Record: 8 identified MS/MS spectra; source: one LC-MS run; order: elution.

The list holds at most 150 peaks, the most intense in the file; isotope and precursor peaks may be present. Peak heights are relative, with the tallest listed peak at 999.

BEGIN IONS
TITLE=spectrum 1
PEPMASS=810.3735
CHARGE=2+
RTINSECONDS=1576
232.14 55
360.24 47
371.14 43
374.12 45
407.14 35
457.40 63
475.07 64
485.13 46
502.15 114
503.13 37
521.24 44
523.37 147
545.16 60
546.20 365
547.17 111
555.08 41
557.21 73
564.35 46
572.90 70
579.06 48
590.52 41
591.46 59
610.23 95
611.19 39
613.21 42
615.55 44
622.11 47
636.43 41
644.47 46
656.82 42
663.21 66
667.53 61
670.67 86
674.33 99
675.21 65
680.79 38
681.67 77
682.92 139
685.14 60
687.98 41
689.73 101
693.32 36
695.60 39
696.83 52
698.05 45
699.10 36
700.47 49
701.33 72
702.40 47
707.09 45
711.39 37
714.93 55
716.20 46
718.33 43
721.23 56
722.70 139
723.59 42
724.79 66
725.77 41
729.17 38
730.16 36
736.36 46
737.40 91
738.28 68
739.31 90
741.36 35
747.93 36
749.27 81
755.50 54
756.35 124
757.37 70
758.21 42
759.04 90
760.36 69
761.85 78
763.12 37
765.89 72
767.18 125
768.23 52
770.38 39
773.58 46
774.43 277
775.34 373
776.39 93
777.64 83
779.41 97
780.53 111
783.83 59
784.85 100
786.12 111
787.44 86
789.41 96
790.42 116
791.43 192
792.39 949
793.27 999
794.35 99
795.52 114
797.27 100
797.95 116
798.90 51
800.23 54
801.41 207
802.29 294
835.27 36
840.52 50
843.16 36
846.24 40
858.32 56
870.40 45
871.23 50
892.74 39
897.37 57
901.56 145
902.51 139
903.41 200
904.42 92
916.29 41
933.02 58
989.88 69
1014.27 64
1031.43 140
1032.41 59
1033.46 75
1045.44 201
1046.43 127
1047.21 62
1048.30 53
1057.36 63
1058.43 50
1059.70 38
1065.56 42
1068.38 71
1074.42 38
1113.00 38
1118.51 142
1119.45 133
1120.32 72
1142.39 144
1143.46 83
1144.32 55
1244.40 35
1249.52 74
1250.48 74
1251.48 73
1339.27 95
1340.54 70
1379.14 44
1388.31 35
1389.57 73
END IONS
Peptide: NQQMSQQTQWQGR
Reliability: very strong
Elemental formula: C65H102N24O23S; Mass error: +3.3 ppm; Intensity explained: 18%; Residues whose order the peaks leave open: N1-Q3, G12-R13
Annotated peaks: 232.14 y2, 360.24 y3, 371.14 b3, 485.13 b4-NH3, 502.15 b4, 503.13 b4 isotope, 546.20 y4, 547.17 y4 isotope, 674.33 y5, 775.34 y6, 776.39 y6 isotope, 801.41 precursor-H2O(2+), 903.41 y7, 904.42 y7 isotope, 1031.43 y8, 1032.41 y8 isotope, 1057.36 b9-NH3, 1058.43 b9-NH3 isotope, 1074.42 b9, 1118.51 y9, 1249.52 y10

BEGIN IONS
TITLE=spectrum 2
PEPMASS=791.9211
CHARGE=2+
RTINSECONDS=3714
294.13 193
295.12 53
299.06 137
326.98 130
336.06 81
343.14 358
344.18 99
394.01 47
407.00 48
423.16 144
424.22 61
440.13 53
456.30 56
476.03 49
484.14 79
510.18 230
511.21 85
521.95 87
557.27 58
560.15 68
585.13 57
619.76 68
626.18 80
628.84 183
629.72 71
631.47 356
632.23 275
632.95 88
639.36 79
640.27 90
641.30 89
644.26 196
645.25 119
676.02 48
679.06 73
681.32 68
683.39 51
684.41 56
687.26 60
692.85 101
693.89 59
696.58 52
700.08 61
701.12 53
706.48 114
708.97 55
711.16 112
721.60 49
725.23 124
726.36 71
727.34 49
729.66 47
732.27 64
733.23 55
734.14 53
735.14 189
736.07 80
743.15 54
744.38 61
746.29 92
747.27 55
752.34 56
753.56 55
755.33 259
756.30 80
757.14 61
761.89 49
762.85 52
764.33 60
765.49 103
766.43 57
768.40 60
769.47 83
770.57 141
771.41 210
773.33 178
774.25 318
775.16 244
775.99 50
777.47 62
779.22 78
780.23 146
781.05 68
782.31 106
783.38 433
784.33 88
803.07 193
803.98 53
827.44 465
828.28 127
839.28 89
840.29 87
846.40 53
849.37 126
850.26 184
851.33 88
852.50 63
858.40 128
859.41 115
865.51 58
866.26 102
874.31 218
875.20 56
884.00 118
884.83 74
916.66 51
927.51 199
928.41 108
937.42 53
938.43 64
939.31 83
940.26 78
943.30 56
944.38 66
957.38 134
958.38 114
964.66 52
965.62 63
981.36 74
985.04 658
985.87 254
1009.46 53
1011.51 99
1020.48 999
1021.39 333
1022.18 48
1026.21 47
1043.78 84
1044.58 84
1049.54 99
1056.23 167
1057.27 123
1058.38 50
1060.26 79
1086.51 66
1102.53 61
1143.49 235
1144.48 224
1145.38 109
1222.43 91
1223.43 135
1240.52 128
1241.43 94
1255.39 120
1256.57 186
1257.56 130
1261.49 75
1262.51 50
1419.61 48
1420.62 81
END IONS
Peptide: YYIGEVDVSTIPVK
Reliability: very strong
Elemental formula: C74H115N15O23; Mass error: -0.9 ppm; Intensity explained: 15%; Residues whose order the peaks leave open: D7-V8, P12-K14
Annotated peaks: 299.06 a2, 326.98 b2, 343.14 y3, 440.13 b3, 456.30 y4, 557.27 y5, 628.84 y12(2+), 644.26 y6, 725.23 b6, 858.40 y8, 939.31 b8, 957.38 y9, 1086.51 y10, 1143.49 y11, 1222.43 b11-H2O, 1240.52 b11, 1241.43 b11 isotope, 1256.57 y12, 1257.56 y12 isotope

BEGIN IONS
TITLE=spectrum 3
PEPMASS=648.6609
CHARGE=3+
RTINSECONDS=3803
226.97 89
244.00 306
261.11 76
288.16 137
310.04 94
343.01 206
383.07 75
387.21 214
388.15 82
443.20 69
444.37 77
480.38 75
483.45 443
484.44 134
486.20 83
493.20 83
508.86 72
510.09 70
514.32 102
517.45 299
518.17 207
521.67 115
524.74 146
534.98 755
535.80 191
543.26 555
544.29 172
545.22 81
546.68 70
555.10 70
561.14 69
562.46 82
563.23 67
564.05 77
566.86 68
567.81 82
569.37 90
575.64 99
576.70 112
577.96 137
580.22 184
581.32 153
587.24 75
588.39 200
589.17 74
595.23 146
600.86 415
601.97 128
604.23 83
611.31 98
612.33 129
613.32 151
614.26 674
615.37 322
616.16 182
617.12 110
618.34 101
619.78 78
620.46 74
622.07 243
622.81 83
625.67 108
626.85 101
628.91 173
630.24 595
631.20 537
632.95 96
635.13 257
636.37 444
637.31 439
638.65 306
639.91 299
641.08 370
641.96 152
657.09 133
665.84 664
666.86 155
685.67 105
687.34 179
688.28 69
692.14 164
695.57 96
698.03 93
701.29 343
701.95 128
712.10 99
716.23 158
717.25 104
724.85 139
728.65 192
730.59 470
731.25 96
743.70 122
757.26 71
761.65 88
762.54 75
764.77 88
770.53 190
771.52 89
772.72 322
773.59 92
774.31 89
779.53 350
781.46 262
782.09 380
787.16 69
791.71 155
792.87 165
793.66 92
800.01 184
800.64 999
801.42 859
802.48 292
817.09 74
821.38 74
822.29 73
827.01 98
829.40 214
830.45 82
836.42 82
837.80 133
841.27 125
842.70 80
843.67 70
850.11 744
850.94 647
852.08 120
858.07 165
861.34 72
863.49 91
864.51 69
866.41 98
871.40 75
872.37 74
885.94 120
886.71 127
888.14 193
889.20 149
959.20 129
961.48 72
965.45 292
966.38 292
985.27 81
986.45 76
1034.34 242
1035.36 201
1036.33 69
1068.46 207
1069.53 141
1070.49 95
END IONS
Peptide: ADGDEEVTAAGSNIAGVVLR
Reliability: strong
Elemental formula: C80H134N24O32; Mass error: +0.7 ppm; Intensity explained: 16%; Residues whose order the peaks leave open: A1-G3, D4-V7, T8-A9, S12-I14, L19-R20
Annotated peaks: 244.00 b3, 288.16 y2, 387.21 y3, 486.20 y4, 493.20 y10(2+), 508.86 b11(2+), 543.26 y5, 544.29 y5 isotope, 614.26 y6, 615.37 y6 isotope, 665.84 b14(2+), 701.29 b15(2+), 716.23 b7, 779.53 b17(2+), 888.14 b9, 959.20 b10

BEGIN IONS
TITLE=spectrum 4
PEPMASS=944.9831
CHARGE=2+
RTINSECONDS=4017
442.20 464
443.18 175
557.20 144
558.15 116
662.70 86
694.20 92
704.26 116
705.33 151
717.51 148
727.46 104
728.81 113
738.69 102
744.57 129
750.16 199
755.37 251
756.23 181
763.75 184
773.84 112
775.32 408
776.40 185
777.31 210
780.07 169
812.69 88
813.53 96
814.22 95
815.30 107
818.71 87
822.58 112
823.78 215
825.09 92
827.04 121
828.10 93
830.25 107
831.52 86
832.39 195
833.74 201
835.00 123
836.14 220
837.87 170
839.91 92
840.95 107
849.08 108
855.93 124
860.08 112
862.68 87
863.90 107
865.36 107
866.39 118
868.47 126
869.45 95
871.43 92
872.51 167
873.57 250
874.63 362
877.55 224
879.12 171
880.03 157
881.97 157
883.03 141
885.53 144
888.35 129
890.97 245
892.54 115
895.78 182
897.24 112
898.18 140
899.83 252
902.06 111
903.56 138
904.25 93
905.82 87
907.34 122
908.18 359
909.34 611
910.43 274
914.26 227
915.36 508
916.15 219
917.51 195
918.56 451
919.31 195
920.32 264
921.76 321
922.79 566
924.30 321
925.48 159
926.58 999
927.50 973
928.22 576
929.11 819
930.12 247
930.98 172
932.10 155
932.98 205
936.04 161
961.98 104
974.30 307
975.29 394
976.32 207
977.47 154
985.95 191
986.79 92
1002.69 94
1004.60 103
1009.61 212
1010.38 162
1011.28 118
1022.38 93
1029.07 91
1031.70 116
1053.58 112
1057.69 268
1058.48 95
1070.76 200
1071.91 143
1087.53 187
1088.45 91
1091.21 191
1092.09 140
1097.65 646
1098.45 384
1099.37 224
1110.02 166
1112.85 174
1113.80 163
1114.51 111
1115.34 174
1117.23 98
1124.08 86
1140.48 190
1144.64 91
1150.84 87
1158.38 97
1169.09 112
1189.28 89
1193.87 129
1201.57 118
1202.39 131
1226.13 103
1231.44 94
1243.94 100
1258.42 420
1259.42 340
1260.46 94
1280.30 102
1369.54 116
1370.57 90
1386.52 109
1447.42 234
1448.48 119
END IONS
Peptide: FAGQVQGPESIAFDPLGR
Reliability: strong
Elemental formula: C85H129N23O26; Mass error: +2.0 ppm; Intensity explained: 14%; Residues whose order the peaks leave open: F1-V5, P8-E9, P15-R18
Annotated peaks: 442.20 y4, 443.18 y4 isotope, 557.20 y5, 704.26 y6, 775.32 y7, 776.40 y7 isotope, 888.35 y8, 914.26 b9, 936.04 precursor-H2O(2+), 975.29 y9, 976.32 y9 isotope, 1114.51 b11, 1201.57 y11, 1258.42 y12, 1259.42 y12 isotope, 1386.52 y13, 1447.42 b14, 1448.48 b14 isotope

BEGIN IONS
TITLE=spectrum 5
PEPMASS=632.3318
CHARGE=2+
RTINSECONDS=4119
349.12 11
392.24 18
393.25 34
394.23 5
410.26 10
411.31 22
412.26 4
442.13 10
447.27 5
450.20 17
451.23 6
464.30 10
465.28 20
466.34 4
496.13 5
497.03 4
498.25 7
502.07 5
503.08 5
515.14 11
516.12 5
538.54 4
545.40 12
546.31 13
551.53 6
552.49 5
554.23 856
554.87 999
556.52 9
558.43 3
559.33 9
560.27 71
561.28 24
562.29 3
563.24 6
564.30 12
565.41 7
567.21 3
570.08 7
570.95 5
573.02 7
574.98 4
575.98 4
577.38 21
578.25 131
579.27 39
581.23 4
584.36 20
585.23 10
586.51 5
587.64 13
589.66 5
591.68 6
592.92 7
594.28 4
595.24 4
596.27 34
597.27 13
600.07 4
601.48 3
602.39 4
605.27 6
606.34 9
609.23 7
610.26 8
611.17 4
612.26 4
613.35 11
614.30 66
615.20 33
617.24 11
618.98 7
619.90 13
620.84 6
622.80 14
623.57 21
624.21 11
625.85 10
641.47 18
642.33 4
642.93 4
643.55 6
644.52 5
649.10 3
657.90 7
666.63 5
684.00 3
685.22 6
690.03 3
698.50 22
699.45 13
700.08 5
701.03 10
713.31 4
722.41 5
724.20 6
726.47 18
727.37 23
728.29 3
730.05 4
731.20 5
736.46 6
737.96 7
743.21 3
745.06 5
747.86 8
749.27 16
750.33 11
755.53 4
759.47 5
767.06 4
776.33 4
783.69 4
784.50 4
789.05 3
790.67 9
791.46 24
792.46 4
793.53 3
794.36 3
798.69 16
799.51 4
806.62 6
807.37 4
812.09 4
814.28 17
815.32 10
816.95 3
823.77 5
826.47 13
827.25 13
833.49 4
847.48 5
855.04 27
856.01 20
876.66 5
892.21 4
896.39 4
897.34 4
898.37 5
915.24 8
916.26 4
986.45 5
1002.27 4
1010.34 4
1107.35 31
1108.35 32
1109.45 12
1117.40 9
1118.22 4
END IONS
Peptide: GVPNFWLTAMK
Reliability: strong
Elemental formula: C60H90N14O14S; Mass error: +0.7 ppm; Intensity explained: 25%; Residues whose order the peaks leave open: G1-V2, P3-K11
Annotated peaks: 554.23 y9(2+), 623.57 precursor-H2O(2+)

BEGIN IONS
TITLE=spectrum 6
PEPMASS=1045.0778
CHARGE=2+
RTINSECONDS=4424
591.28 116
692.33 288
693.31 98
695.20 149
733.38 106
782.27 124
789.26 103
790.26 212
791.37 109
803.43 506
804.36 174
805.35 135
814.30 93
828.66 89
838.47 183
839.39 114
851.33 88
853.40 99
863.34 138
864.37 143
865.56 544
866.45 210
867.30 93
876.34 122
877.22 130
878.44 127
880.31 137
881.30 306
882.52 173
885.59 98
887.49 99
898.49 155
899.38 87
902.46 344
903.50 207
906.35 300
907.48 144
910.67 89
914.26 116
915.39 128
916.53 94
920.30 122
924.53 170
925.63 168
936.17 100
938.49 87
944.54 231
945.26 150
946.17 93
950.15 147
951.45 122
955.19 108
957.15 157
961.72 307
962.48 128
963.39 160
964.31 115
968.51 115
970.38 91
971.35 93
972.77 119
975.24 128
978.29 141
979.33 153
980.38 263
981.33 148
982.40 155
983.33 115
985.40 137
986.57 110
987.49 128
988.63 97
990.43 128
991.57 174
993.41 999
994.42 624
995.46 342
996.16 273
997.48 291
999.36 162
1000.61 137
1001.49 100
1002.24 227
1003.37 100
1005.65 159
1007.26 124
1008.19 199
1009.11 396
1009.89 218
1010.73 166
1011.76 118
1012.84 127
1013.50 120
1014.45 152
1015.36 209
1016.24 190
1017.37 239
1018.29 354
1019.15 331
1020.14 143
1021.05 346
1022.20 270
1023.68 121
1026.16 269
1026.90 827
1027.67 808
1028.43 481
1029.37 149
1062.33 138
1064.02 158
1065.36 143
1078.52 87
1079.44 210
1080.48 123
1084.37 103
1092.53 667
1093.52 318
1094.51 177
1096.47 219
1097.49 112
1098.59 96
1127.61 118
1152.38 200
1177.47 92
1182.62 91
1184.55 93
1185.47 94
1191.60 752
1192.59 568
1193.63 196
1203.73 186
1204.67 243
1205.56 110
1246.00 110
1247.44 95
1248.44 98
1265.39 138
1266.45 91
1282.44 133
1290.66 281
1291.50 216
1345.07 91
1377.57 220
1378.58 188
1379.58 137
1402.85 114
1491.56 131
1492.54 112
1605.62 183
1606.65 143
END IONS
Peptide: LQELNNSVVVSTLTTELTK
Reliability: very strong
Elemental formula: C90H157N23O33; Mass error: +4.6 ppm; Intensity explained: 27%; Residues whose order the peaks leave open: L1-L4, N5-S7, T15-K19
Annotated peaks: 591.28 y5, 692.33 y6, 693.31 y6 isotope, 695.20 b6-NH3, 782.27 b7-NH3, 803.43 y15(2+), 805.35 y7, 881.30 b8-NH3, 906.35 y8, 907.48 y8 isotope, 980.38 b9-NH3, 981.33 b9-NH3 isotope, 993.41 y9, 994.42 y9 isotope, 997.48 b9, 1078.52 b10-H2O, 1092.53 y10, 1093.52 y10 isotope, 1096.47 b10, 1097.49 b10 isotope, 1191.60 y11, 1192.59 y11 isotope, 1290.66 y12, 1291.50 y12 isotope

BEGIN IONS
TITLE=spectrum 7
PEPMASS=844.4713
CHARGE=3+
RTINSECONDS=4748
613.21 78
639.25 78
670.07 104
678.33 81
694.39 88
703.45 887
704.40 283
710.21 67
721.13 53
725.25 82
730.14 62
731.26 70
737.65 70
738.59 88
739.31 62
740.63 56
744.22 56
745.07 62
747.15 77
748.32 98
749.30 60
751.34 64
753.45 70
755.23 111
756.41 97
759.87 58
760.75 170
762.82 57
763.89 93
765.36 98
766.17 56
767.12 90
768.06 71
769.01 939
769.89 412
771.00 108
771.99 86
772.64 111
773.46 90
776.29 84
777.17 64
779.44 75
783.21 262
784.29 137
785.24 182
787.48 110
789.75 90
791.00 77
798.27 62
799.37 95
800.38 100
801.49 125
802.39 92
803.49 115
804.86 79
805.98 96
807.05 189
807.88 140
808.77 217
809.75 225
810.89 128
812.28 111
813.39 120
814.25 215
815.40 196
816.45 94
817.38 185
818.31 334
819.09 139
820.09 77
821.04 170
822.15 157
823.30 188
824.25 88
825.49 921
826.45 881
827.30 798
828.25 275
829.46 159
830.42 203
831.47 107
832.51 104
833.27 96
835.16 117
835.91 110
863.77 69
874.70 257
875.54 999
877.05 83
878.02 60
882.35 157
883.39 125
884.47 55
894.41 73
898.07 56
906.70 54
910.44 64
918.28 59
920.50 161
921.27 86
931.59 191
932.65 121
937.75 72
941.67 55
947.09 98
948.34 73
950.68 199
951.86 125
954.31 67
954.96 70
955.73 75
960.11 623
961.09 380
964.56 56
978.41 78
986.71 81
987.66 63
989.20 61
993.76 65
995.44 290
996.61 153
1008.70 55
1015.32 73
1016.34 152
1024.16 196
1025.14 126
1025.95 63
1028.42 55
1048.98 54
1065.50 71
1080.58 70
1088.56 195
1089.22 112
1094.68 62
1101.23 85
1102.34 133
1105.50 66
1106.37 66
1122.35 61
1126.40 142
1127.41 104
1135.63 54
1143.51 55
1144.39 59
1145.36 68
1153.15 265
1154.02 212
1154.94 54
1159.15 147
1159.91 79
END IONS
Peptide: LIEEQGIVLMPGVQDALSAAIVHK
Reliability: strong
Elemental formula: C113H191N29O34S; Mass error: +3.6 ppm; Intensity explained: 25%; Residues whose order the peaks leave open: E4-Q5, P11-L17, S18-K24
Annotated peaks: 613.21 b5, 670.07 b6, 703.45 y14(2+), 725.25 y7, 769.01 y15(2+), 783.21 b7, 784.29 b7 isotope, 825.49 y16(2+), 882.35 b8, 931.59 y18(2+), 960.11 y19(2+), 995.44 b9, 996.61 b9 isotope, 1088.56 y21(2+), 1126.40 b10, 1127.41 b10 isotope, 1153.15 y22(2+)

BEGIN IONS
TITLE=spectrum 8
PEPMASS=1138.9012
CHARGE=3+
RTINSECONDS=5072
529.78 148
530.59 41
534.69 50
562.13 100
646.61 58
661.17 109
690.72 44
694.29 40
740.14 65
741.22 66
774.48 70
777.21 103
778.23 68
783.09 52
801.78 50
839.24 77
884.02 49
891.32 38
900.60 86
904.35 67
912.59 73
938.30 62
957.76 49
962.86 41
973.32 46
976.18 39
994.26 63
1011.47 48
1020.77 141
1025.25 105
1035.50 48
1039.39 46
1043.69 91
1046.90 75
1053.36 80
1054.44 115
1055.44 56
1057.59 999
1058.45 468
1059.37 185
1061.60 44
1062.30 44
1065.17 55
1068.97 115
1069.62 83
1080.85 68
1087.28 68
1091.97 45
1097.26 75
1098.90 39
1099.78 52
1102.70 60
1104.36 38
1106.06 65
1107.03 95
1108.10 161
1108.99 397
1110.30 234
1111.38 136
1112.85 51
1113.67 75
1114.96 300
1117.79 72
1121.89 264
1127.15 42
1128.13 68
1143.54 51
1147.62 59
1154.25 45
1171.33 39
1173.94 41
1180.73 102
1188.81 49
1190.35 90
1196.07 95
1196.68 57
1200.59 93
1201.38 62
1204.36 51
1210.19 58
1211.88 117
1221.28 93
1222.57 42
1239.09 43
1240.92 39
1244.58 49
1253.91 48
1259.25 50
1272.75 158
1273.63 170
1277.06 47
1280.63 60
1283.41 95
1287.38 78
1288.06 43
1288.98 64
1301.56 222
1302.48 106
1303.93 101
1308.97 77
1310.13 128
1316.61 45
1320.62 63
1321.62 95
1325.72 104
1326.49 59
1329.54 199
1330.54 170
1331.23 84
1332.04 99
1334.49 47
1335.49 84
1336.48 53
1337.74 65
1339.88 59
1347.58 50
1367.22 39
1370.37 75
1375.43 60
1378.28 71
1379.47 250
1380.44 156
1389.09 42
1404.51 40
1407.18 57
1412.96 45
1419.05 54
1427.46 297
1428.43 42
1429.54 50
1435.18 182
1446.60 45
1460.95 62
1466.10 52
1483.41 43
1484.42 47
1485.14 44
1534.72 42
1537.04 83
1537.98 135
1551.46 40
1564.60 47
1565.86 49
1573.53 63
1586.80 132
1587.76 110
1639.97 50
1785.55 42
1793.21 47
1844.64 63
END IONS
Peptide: IEM(+15.99)TAPVITEVTPSDGPLC(+57.02)QSSFVVSFYVPK
Reliability: strong
Elemental formula: C154H240N34O49S2; Mass error: +1.3 ppm; Intensity explained: 22%; Residues whose order the peaks leave open: I1-A5, P6-I8, T9-V11, P13-S21, S22-Y28, V29-K31
Annotated peaks: 562.13 b5, 1057.59 y19(2+), 1069.62 b20-H2O(2+), 1108.10 y20(2+), 1121.89 b21(2+), 1200.59 b11, 1272.75 y23(2+), 1273.63 a12, 1301.56 b12, 1302.48 b12 isotope, 1329.54 y24(2+) or b25-H2O(2+), 1427.46 y26(2+), 1537.04 b28(2+)

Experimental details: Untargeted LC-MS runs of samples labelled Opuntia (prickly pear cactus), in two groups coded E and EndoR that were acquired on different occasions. The proteins were cleaved with trypsin. Peptide fragmentation: CID. Fragment tolerance: 0.5 m/z.